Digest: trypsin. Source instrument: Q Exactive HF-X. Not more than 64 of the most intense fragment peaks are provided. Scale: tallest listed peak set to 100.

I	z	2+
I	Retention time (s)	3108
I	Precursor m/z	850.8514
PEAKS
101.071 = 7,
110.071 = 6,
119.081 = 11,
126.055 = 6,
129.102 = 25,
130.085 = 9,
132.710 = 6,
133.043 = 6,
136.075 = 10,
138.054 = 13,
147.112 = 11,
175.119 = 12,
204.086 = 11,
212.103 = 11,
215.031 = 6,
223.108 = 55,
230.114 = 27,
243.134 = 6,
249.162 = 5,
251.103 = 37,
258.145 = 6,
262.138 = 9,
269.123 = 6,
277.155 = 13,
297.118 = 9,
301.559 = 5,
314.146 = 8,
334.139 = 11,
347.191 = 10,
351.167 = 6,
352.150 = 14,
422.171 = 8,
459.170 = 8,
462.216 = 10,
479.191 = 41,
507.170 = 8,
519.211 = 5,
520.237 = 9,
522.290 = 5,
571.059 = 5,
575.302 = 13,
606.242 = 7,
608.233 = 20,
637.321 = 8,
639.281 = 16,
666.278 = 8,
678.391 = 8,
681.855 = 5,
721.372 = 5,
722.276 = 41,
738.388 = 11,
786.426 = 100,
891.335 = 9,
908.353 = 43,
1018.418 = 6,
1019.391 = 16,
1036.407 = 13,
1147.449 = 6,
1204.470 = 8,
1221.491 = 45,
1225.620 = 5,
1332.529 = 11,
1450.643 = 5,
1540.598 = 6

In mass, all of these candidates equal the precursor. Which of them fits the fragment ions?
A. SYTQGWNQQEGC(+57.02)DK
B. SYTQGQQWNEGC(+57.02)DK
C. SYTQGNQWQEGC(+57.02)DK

B = SYTQGQQWNEGC(+57.02)DK. Matched b and y ion counts: 8 for A, 11 for B and 8 for C.

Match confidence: 0.99
Peak assignments:
Q immonium	101.071
y1-18	129.102
y1-17	130.085
C(cam) immonium	133.043
Y immonium	136.075
y1	147.112
TQ-18 internal	212.103
a2	223.108
TQ internal	230.114
b2	251.103
y2	262.138
QGQ internal	314.146
b3-18	334.139
b3	352.150
y3	422.171
y4	479.191
b5-18	519.211
y5	608.233
y11-18(2+)	666.278
y6	722.276
y7-17	891.335
y7	908.353
y8-17	1019.391
y8	1036.407
y9-17	1147.449
y10-17	1204.470
y10	1221.491
y11-17	1332.529